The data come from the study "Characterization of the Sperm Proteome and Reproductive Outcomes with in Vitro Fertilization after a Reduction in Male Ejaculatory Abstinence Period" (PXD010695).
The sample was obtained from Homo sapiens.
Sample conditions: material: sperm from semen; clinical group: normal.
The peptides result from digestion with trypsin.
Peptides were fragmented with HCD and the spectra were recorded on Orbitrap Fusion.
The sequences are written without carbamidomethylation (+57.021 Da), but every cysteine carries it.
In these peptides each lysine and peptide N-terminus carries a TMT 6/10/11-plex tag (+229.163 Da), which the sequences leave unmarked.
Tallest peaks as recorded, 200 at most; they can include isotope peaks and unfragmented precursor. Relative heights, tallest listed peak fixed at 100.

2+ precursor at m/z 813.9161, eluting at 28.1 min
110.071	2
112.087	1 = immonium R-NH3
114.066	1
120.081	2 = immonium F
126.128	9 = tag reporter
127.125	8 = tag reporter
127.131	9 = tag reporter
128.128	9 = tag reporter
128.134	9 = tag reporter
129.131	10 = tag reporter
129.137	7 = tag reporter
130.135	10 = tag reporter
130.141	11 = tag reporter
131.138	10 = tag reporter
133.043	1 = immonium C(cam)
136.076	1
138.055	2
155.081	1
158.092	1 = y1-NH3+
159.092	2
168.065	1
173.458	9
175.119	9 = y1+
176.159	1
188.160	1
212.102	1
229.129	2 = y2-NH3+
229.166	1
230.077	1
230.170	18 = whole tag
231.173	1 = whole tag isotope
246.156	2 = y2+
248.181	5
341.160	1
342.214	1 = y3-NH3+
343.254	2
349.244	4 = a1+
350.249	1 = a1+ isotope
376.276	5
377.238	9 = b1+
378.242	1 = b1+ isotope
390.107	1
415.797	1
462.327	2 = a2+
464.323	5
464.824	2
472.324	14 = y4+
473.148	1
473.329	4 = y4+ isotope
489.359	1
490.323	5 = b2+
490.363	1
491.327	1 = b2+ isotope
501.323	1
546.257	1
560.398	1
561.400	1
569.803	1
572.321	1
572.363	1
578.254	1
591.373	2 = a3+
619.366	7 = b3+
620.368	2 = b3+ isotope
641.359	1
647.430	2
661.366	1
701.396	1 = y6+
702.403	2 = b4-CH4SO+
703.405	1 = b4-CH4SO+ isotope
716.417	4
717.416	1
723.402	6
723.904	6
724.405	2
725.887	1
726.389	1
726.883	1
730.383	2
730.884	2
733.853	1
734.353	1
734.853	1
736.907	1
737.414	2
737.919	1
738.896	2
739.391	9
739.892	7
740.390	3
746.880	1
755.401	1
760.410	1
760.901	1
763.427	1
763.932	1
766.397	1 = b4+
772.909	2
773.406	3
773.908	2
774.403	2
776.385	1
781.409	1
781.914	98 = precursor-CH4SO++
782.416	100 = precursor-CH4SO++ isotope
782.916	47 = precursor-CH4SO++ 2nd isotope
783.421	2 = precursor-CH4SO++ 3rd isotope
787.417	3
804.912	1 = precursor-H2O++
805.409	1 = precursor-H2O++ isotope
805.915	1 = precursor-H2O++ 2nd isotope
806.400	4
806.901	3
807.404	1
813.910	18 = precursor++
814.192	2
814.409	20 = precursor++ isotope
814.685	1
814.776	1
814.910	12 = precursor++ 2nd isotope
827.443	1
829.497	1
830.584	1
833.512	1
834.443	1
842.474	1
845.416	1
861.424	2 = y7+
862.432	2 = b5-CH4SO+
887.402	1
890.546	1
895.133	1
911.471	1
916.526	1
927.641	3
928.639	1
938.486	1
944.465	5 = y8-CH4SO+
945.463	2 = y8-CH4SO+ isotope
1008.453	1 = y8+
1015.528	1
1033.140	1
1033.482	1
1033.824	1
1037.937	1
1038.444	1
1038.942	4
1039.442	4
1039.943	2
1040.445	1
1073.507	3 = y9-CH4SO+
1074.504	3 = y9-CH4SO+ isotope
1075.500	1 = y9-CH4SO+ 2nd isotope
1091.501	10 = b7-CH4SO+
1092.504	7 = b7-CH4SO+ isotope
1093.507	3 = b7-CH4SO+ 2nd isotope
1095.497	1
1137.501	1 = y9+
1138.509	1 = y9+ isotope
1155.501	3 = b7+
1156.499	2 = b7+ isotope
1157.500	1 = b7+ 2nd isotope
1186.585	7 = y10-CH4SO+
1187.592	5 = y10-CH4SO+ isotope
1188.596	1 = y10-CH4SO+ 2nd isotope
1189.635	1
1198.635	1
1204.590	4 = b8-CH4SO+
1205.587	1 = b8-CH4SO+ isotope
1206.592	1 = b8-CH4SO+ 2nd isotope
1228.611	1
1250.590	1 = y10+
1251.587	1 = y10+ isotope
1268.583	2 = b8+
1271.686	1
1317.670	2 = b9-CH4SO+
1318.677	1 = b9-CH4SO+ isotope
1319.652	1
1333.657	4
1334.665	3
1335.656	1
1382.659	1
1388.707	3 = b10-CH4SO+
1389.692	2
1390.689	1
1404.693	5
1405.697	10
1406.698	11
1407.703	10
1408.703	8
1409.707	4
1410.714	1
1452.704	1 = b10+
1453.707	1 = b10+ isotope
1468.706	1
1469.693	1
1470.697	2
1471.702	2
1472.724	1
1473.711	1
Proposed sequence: FLEM[+15.9949]CNDLLAR (very high)
Theoretical neutral mass: 1625.8108 Da
Precursor mass error: +4.2 ppm
Share of listed intensity explained: 69%
Bond coverage: 9 of 10
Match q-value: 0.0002
Protein match: Heat shock 70 kDa protein 4 (HSPA4, P34932)
Protein positions: 306-316
Organism: Homo sapiens